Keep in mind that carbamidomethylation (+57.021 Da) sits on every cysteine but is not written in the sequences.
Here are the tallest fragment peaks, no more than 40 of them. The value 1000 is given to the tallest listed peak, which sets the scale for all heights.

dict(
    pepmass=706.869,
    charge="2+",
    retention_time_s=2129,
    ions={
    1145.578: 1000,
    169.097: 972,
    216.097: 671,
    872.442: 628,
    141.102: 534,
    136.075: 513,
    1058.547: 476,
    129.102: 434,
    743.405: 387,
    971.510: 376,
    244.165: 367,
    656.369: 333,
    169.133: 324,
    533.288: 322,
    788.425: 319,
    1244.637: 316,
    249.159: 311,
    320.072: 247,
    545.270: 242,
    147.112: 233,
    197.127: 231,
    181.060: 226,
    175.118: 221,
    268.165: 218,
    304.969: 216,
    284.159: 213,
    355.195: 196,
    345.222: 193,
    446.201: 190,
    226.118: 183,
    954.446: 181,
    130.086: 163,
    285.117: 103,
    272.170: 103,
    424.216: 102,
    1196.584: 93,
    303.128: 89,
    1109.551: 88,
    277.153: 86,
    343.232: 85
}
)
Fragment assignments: 1145.578: y11, 169.097: b2, 872.442: y8, 141.102: a2, 1058.547: y10, 743.405: y7, 971.510: y9, 656.369: y6, 169.133: int PV-CO, 1244.637: y12, 197.127: int PV, 175.118: y1, 268.165: b3, 284.159: int PVS, 355.195: b4, 272.170: y2, 424.216: b5-H2O
Possible sequences:
- APVSSVESPVSTPR | 0.99
Modified residues: none
Chemical formula: C60H101N17O22
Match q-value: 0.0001
Protein: Homologous recombination OB-fold protein (Hrob, Q32P12)
Measured neutral mass: 1411.723 Da

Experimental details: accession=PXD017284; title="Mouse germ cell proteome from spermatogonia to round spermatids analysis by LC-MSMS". organism=Mus musculus. Conditions of this sample: material: male germ cells; fraction: fraction 2. Cleaved with trypsin. The fragmentation method was HCD, and the measurements were made on Q Exactive HF.